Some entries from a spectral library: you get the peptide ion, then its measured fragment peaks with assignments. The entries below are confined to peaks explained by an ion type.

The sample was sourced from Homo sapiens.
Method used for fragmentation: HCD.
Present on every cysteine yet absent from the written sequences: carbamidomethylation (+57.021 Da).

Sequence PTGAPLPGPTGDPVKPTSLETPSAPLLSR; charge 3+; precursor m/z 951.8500
-----
- [171.113,54] (a2)
- [175.118,30] (y1)
- [183.149,25] (PL-CO internal)
- [199.108,51] (b2)
- [211.143,28] (PL internal)
- [228.135,60] (a3)
- [238.118,141] (b3-H2O)
- [256.129,255] (b3)
- [299.171,221] (a4)
- [309.154,30] (b4-H2O)
- [325.223,30] (PVK internal)
- [327.166,547] (b4)
- [371.153,40] (PTGD internal)
- [424.218,123] (b5)
- [509.307,228] (a6)
- [525.228,451] (PGPTGD internal)
- [537.302,452] (b6)
- [585.370,122] (y5)
- [629.316,46] (PTSLET internal)
- [734.906,146] (y14(2+))
- [798.949,172] (y15(2+))
- [840.495,518] (y8)
- [897.010,234] (y17(2+))
- [941.550,267] (y9)
- [957.004,40] (b20(2+))
- [1061.534,235] (b12)
- [1070.586,249] (y10)
- [1082.089,116] (y21(2+))
- [1110.600,124] (y22(2+))
- [1150.598,56] (y23-NH3(2+))
- [1159.123,1000] (y23(2+))
- [1257.638,60] (b14)
- [1264.199,734] (y25(2+))
- [1270.704,46] (y12)
- [1385.729,48] (b15)
- [1468.799,437] (y14)
- [1793.013,155] (y17)
-----
Certainty: almost certain, 99%

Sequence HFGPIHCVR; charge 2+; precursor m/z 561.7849
-----
- [110.071,1000] (imm(H))
- [120.080,101] (imm(F))
- [127.086,48] (GP-CO internal)
- [155.081,76] (GP internal)
- [175.118,136] (y1)
- [183.148,48] (PI-CO internal)
- [211.144,22] (PI internal)
- [257.139,557] (a2)
- [285.133,472] (b2)
- [298.094,24] (HC internal)
- [324.145,117] (b3-H2O)
- [342.155,30] (b3)
- [391.209,46] (y6(2+))
- [419.719,54] (y7(2+))
- [434.218,50] (y3)
- [493.254,66] (y8(2+))
- [552.291,30] (b5)
- [552.778,36] (parent-H2O(2+))
- [553.279,39] (parent-H2O(2+) M+1)
- [554.245,39] (y4-NH3)
- [571.275,90] (y4)
- [684.356,29] (y5)
- [781.412,135] (y6)
- [821.409,70] (y7-NH3)
- [838.432,636] (y7)
- [968.474,23] (y8-NH3)
- [985.500,289] (y8)
-----
Certainty: almost certain, 99%

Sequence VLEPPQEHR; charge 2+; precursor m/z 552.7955
-----
- [175.119,107] (y1)
- [185.165,472] (a2)
- [213.160,377] (b2)
- [243.135,38] (LE internal)
- [312.178,112] (y2)
- [323.173,42] (PPQ internal)
- [333.670,197] (y5(2+))
- [342.202,36] (b3)
- [382.197,1000] (y6(2+))
- [437.712,239] (y7-H2O(2+))
- [441.221,45] (y3)
- [452.214,28] (EPPQ internal)
- [569.279,53] (y4)
- [589.272,37] (PPQEH internal)
- [666.332,286] (y5)
- [746.362,28] (y6-NH3)
- [763.385,880] (y6)
- [874.417,72] (y7-H2O)
- [892.429,224] (y7)
- [1005.516,22] (y8)
-----
Certainty: almost certain, 99%